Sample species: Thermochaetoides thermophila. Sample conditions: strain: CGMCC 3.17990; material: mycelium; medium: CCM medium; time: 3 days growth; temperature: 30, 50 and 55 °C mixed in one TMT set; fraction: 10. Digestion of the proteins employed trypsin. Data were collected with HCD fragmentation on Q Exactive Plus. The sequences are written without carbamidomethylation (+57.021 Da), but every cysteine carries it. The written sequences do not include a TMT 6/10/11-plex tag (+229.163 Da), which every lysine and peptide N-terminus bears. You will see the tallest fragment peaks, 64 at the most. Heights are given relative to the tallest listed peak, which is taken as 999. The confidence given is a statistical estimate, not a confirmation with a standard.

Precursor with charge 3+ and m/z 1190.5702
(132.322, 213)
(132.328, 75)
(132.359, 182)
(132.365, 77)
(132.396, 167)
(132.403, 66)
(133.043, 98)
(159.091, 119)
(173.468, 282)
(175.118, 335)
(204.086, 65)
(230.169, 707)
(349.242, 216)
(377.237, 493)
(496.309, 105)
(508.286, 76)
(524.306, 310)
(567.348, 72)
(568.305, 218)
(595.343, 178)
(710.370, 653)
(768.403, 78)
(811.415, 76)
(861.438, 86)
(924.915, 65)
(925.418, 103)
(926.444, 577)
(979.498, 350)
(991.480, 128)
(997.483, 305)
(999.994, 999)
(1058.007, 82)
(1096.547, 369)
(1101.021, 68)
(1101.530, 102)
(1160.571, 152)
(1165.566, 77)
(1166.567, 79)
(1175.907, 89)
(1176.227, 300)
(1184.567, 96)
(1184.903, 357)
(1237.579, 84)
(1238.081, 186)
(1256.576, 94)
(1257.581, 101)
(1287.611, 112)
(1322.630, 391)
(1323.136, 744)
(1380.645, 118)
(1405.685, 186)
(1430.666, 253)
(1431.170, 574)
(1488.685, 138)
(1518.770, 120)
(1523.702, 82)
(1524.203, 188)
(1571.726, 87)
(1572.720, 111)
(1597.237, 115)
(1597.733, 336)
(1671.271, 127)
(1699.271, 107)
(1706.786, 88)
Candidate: FFADTDAVCISDNYWLGTERPCLTYGLR
Confidence in the match: 99%
Theoretical neutral mass: 3568.6958 Da; Intensity explained: 80%; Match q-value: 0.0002; Protein: Glutamate carboxypeptidase-like protein (CTHT_0040340, G0S9Y6); Protein's organism: Chaetomium thermophilum; Measured neutral mass: 3568.689 Da; Order taken from the database: S11-D12, N13-Y14, L16-E19, P21-T24, Y25-L27
Ion assignments: 175.12: y(1)+ +R, 508.29: y(4)+ +YGL, 979.50: y(8)+, 568.31: y(9)++ +R, 768.40: y(13)++, 861.44: y(14)++ +W, 999.99: y(16)++ +NY, 1101.02: y(18)++ +SD, 1237.58: y(20)++ +CI, 1322.63: y(22)++ +AV, 1430.67: y(24)++ +TD, 1523.70: y(26)++ +AD, 1597.24: y(27)++ +F, 377.24: b(1)+ +F, 524.31: b(2)+ +F, 595.34: b(3)+ +A, 710.37: b(4)+ +D, 811.42: b(5)+ +T, 926.44: b(6)+ +D, 997.48: b(7)+ +A, 1096.55: b(8)+ +V, 1256.58: b(9)+ +C, 1571.73: b(12)+ +ISD, 1405.69: y(12)-NH3+, 1518.77: y(13)-NH3+, 991.48: y(16)-NH3++, 349.24: a(1)+, 496.31: a(2)+, 567.35: a(3)+, 1184.57: parent-H2O+++, 1184.90: parent-NH3+++, 133.04: immonium C(cam), 159.09: immonium W, 230.17: cleaved tag, 1101.53: y(18)++ iso1, 1238.08: y(20)++ iso1, 1257.58: b(9)+ iso1, 1323.14: y(22)++ iso1, 1431.17: y(24)++ iso1, 1524.20: y(26)++ iso1, 1572.72: b(12)+ iso1, 1597.73: y(27)++ iso1